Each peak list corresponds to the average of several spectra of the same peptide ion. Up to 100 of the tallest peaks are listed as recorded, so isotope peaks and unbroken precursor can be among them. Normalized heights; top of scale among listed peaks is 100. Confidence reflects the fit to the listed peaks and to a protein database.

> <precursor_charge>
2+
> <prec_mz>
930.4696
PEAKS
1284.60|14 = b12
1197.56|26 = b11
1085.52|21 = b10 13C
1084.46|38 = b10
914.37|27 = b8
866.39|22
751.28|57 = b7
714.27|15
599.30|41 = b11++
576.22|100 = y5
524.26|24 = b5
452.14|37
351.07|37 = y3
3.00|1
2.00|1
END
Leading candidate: TVHDANIYAVISPQM(+15.99)GK (strong, 90%)
Mods: oxidation on M15; Molecular formula: C81H130N22O26S; Monoisotopic mass: 1858.9247 Da; Explained intensity: 84%; Bonds covered: 7 of 16; Order not shown by the fragments: T1-A5, N6-I7, A9-V10, P13-Q14, M15-K17

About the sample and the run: Taxonomy: Zea mays. MS/MS fragmentation: HCD. Low-resolution MS/MS; allow 0.5 m/z on fragment masses.